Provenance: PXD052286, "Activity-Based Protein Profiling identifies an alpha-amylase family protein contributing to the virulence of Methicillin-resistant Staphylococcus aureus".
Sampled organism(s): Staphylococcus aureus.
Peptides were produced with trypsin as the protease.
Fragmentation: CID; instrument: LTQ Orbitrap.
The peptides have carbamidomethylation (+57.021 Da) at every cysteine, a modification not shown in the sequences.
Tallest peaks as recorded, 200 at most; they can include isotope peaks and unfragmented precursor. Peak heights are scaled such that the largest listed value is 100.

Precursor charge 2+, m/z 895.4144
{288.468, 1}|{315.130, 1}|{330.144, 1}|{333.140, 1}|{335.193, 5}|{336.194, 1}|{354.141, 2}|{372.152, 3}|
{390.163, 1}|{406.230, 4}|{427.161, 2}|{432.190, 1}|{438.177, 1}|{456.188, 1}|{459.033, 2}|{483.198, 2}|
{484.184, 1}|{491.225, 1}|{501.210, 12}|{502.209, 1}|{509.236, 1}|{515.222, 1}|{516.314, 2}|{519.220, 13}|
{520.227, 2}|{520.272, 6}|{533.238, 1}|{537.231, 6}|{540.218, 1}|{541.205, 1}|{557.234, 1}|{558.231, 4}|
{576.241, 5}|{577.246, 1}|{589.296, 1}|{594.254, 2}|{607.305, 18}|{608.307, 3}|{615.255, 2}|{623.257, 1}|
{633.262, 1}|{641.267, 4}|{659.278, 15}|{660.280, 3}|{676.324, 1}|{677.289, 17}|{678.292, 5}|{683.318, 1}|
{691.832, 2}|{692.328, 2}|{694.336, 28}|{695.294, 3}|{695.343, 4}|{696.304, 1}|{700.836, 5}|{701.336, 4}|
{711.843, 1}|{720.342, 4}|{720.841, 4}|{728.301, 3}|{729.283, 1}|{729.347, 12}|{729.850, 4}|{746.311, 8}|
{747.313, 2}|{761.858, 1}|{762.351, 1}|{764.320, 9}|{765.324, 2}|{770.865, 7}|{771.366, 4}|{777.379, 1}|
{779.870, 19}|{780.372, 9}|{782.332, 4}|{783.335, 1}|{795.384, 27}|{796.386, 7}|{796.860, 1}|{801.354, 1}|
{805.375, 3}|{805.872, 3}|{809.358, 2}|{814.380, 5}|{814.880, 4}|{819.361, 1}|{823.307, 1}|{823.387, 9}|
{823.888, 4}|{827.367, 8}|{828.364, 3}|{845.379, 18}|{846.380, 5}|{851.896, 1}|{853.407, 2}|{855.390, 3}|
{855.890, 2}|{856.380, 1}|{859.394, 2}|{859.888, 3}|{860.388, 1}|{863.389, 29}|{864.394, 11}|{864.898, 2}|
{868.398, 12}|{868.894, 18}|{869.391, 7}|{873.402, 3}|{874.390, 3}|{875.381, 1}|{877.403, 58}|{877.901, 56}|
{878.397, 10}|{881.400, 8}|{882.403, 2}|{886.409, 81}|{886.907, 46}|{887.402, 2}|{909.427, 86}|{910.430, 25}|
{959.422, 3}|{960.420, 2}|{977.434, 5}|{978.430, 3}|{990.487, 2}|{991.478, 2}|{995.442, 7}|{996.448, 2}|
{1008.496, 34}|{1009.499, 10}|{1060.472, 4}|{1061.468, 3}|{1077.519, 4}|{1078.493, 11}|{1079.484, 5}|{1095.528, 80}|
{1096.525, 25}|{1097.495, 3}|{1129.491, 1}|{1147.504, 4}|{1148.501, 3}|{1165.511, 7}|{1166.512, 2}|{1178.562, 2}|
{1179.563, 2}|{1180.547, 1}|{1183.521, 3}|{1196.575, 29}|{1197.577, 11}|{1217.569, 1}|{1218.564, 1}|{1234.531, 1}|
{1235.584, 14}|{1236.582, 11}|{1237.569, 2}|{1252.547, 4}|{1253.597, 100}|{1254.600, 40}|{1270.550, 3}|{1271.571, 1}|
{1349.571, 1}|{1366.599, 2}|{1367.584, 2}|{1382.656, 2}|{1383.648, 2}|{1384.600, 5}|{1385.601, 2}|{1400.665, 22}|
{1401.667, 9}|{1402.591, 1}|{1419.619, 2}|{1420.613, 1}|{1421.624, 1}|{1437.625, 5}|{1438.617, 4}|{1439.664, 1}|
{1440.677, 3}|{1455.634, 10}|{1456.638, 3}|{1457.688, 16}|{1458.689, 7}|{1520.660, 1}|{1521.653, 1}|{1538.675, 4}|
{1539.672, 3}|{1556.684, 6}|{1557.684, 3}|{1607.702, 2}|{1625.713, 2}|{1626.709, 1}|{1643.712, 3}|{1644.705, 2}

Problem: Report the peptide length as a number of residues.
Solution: Its length is 19 residues.

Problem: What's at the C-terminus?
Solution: Lysine, written K.

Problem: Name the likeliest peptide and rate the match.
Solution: SGSTGFGTSVNTSSNATSK (secure, 99%)

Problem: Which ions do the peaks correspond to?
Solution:
1253.597 y13+
909.427 y9+
886.409 parent-H2O++
1095.528 y11+
886.907 parent-H2O++ M+1
1254.600 y13+ M+1
1008.496 y10+
863.389 b10-H2O+
1196.575 y12+
694.336 y7+
795.384 y8+
910.430 y9+ M+1
1096.525 y11+ M+1
1400.665 y14+
779.870 y16++
607.305 y6+
677.289 b8-H2O+
1457.688 y15+
1235.584 y13-H2O+
519.220 b6-H2O+
729.347 y15++
1236.582 y13-H2O+ M+1
864.394 b10-H2O+ M+1
1197.577 y12+ M+1
1455.634 b16+
1009.499 y10+ M+1
1401.667 y14+ M+1
823.387 y17++
764.320 b9-H2O+
780.372 y16++ M+1
881.400 b10+
1458.689 y15+ M+1
796.386 y8+ M+1
1165.511 b13-H2O+
995.442 b11+
770.865 y16-H2O++
1556.684 b17+
520.272 y5+
537.231 b6+
576.241 b7-H2O+
1384.600 b15+
1437.625 b16-H2O+
700.836 y14++
977.434 b11-H2O+
678.292 b8-H2O+ M+1
814.380 y17-H2O++
335.193 y3+
1538.675 b17-H2O+
720.342 y15-H2O++
1438.617 b16-H2O+ M+1
406.230 y4+
823.888 y17++ M+1
1077.519 y11-H2O+
701.336 y14++ M+1
782.332 b9+
729.850 y15++ M+1
1252.547 b14-H2O+
771.366 y16-H2O++ M+1
720.841 y15-H2O++ M+1
695.343 y7+ M+1
814.880 y17-H2O++ M+1
1539.672 b17-H2O+ M+1
1557.684 b17+ M+1
1183.521 b13+
695.294 b8+
978.430 b11-H2O+ M+1
608.307 y6+ M+1
1643.712 b18+
1456.638 b16+ M+1
1270.550 b14+
372.152 b5-H2O+
1366.599 b15-H2O+
1382.656 y14-H2O+
1166.512 b13-H2O+ M+1
765.324 b9-H2O+ M+1
691.832 y14-H2O++
1383.648 y14-H2O+ M+1
990.487 y10-H2O+
1385.601 b15+ M+1
1625.713 b18-H2O+
991.478 y10-NH3+
996.448 b11+ M+1
1178.562 y12-H2O+
887.402 parent-H2O++ M+2
1179.563 y12-H2O+ M+1
853.407 a10+
882.403 b10+ M+1
520.227 b6-H2O+ M+1
692.328 y14-H2O++ M+1
1644.705 b18+ M+1
594.254 b7+
1626.709 b18-H2O+ M+1
1439.664 y15-H2O+
390.163 b5+
509.236 a6+
589.296 y6-H2O+
783.335 b9+ M+1
777.379 y8-H2O+
851.896 y18++
315.130 b4-H2O+
676.324 y7-H2O+
696.304 b8+ M+1
577.246 b7-H2O+ M+1
336.194 y3+ M+1
333.140 b4+

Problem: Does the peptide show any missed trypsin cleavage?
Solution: None.